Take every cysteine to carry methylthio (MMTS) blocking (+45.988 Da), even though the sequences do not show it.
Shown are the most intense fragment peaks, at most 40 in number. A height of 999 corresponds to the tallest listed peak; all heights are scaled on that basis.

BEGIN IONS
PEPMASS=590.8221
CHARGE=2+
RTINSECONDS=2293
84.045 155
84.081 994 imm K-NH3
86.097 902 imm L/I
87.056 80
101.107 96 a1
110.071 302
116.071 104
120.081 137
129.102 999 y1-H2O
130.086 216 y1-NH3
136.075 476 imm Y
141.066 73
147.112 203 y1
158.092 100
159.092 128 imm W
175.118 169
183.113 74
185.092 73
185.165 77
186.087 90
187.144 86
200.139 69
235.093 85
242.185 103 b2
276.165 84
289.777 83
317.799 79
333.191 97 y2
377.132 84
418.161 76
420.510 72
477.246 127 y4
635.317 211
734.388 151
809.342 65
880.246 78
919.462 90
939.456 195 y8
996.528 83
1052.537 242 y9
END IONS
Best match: KLDALYGSWK (confidence 0.99)
Modifications: none; Elemental formula: C56H85N13O15; Calculated monoisotopic mass: 1179.6288 Da; Explained intensity: 63%; From protein: 60S ribosomal protein L4-like (LOC103507347, A0A3Q0IP06); Precursor neutral mass: 1179.630 Da
Probable second peptide in the scan: ICNAVMVTER [z=2] - y1 175.118, b3 377.132, y5 635.317, y6 734.388, y8 919.462

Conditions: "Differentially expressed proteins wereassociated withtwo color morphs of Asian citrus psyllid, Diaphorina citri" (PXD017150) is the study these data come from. The sample derives from Diaphorina citri. Enzyme: trypsin. The measurements were made on Q Exactive.